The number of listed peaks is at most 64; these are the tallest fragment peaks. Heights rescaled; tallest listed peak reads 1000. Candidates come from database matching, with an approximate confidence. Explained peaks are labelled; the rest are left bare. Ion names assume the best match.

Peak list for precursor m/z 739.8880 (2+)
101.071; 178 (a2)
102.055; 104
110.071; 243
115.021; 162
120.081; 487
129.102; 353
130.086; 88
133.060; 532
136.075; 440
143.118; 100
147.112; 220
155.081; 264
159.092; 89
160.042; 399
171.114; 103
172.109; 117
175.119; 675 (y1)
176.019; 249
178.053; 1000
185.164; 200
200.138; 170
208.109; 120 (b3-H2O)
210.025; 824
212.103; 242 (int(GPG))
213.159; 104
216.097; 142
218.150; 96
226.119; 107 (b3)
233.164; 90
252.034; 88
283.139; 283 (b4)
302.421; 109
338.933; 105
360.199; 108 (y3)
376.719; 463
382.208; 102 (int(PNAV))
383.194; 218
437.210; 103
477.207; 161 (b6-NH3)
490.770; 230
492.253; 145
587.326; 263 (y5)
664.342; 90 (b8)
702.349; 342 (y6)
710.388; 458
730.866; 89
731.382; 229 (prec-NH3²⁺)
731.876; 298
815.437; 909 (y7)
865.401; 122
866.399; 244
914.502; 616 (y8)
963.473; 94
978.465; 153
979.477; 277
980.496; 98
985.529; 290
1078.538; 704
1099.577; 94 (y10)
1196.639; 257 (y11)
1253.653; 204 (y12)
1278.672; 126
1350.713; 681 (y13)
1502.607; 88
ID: AGPGPNAVIDNLNAR, 99%
PTMs: none
Mass error: -1.5 ppm
Matched intensity: 34%
Cleavages seen: 10 of 14
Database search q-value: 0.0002
Order not fixed by the main ion series: A1-G2, N6-A7, N11-L12, N13-A14

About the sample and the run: Cleavage enzyme: trypsin. Instrument used: Orbitrap Fusion. Multiply charged fragments may be listed at their singly charged m/z, since the data were charge-deconvoluted.